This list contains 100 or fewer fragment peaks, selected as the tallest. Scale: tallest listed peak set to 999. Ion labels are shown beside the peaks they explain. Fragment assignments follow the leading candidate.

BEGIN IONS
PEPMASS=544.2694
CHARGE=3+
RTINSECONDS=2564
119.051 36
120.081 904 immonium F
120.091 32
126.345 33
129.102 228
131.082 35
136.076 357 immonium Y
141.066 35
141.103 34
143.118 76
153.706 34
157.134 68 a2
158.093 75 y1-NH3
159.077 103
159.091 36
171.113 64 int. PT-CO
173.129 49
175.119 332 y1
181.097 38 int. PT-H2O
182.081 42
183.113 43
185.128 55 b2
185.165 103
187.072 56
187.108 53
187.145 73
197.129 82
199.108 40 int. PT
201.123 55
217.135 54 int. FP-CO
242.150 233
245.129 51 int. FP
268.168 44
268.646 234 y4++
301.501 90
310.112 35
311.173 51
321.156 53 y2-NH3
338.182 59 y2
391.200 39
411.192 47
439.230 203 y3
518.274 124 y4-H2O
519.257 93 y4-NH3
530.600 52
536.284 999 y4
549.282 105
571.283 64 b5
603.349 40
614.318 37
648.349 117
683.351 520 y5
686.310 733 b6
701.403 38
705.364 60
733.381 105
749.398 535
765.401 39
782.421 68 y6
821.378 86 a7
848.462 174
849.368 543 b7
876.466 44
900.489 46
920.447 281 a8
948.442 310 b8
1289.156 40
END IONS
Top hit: ALRDDDYVFPTYR [99%]
Modified residues: none
Molecular formula: C74H107N19O23
Theoretical neutral mass: 1629.7787 Da
Protein match: Pyruvate dehydrogenase (Acetyl-transferring) E1 component subunit alpha (pdhA, A0ABY6IC87)
Observed mass: 1629.786 Da

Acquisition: Sampled organism(s): Streptomyces peucetius subsp. caesius. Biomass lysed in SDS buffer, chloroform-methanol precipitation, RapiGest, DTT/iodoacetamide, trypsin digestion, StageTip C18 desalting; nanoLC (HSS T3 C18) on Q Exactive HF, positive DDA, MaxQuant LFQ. Protease used: trypsin. Acquisition: HCD on Q Exactive HF.